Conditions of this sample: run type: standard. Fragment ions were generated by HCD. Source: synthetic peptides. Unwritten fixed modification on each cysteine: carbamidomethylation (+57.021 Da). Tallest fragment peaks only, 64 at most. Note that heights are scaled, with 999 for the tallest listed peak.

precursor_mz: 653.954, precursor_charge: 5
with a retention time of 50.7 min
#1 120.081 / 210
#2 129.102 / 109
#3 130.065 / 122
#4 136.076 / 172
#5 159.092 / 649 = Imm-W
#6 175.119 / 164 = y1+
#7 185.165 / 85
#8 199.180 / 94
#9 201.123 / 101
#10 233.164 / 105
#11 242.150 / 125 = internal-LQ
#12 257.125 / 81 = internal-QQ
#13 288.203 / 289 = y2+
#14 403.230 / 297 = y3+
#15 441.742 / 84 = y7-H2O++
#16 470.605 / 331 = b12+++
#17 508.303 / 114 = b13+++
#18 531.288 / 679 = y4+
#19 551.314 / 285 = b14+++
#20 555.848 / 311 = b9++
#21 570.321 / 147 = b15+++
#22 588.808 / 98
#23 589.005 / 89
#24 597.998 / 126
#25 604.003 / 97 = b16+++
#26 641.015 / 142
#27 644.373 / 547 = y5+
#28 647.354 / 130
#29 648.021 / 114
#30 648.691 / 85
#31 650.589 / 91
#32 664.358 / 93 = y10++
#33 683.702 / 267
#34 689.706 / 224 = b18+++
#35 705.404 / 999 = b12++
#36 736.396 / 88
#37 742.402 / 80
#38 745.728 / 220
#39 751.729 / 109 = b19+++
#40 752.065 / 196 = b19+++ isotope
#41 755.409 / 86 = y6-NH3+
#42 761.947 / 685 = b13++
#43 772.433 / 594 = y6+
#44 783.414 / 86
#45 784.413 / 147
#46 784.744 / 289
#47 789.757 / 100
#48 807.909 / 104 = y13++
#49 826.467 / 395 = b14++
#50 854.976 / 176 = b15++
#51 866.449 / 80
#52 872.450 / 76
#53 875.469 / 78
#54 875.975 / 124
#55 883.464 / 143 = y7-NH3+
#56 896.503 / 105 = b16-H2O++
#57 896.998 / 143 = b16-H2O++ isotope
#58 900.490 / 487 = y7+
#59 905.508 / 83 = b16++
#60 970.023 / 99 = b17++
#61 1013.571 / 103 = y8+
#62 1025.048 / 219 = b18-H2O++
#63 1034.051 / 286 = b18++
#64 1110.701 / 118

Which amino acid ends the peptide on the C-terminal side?
Arginine, i.e. R.

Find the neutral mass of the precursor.
3264.734 Da; that is (m/z − 1.00728) times 5.

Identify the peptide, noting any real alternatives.
LRLLLQHHVPSDLEGTEQWLQQLQDLR (99%)

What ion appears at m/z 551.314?
The peak at m/z 551.314 comes from b14+++, that is, the first 14 residues (LRLLLQHHVPSDLE), charge 3+.

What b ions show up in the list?
b9, b12, b13, b14, b15, b16, b17, b18 and b19.

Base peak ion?
The peak at m/z 705.404 is the ion b12++, which here means the first 12 residues (LRLLLQHHVPSD), charge 2+.